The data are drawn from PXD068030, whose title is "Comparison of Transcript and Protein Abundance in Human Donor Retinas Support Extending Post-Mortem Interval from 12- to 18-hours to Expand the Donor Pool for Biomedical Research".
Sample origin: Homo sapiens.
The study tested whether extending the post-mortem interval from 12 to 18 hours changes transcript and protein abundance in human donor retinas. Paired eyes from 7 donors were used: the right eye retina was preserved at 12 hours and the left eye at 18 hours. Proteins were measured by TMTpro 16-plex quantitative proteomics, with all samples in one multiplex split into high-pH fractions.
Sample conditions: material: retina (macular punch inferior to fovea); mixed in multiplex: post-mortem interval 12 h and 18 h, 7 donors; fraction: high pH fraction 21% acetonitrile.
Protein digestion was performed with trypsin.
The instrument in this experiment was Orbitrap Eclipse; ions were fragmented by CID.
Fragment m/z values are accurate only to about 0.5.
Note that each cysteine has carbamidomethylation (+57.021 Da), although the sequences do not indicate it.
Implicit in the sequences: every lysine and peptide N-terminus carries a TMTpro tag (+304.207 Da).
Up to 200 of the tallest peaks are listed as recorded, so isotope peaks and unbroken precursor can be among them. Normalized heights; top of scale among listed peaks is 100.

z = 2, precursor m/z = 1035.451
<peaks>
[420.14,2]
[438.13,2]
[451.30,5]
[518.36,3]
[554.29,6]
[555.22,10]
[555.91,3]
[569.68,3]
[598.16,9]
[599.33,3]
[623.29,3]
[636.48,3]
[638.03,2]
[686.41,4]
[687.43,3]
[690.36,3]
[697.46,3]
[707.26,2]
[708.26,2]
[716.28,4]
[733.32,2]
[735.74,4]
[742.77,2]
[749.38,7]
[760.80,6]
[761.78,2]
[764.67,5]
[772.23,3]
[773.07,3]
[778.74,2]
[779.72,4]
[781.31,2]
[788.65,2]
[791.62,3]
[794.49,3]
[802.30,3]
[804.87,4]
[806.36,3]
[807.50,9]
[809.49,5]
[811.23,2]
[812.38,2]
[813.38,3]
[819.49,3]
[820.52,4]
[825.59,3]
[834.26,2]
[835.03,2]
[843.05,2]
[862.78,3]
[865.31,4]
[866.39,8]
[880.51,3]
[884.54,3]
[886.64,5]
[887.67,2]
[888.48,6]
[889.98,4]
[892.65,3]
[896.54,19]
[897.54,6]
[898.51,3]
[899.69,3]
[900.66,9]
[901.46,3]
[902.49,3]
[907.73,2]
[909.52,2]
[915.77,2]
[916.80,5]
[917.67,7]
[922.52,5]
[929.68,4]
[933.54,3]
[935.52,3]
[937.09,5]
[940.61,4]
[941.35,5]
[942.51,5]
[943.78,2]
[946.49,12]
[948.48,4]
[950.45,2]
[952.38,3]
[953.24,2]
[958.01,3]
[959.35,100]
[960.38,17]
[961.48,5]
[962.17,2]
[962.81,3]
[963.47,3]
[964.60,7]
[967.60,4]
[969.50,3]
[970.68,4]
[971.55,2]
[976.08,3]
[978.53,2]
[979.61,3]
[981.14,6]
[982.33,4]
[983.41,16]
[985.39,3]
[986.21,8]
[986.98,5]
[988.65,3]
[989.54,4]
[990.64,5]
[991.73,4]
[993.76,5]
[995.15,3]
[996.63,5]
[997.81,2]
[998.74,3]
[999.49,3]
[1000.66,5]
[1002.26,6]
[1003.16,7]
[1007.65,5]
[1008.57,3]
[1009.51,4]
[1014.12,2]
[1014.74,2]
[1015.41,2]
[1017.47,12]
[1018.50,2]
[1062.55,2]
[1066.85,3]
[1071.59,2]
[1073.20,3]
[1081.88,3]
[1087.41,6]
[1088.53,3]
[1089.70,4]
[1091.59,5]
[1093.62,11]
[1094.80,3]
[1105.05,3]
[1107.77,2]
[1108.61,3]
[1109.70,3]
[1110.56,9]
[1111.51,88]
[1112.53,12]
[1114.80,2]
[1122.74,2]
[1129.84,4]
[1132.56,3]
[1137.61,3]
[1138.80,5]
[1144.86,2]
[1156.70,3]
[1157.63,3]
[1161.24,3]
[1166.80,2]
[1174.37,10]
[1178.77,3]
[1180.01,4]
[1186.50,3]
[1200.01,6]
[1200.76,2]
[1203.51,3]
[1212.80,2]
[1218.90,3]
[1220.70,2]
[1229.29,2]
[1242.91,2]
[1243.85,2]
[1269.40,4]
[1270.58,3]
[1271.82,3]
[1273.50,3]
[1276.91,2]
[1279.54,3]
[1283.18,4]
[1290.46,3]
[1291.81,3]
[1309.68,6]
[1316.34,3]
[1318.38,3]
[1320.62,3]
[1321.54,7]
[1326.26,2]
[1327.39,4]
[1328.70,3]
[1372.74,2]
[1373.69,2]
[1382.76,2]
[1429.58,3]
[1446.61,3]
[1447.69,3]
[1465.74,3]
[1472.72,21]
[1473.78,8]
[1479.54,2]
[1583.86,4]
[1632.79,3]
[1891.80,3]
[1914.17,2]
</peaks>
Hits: {"DTDLFSQPTYCCVC": 0.99}
Modifications: only the fixed ones
Molecular formula: C81[13C]7H133N19[15N]2O30S3
Matched intensity: 37%
Bonds covered: 8 of 13
Organism: Homo sapiens
Termini: one end was not made by the enzyme
Order not shown by the fragments: D1-L4, P8-T9, C12-V13
Marked peaks: y7 at 959.35 | b7 at 1111.51 | b10 at 1472.72 | b5 at 896.54 | y7 iso1 at 960.38 | b6 at 983.41 | b7 iso1 at 1112.53 | b7-H2O at 1093.62 | y9 at 1174.37 | y4 at 598.16 | b10 iso1 at 1473.78 | y10 at 1321.54 | b4 at 749.38 | y8 at 1087.41 | b5 iso1 at 897.54 | b9 at 1309.68 | y7-H2O at 941.35 | y8 iso1 at 1088.53 | b11 at 1632.79 | b7-H2O iso1 at 1094.80 | b13 at 1891.80 | y4 iso1 at 599.33 | y3 at 438.13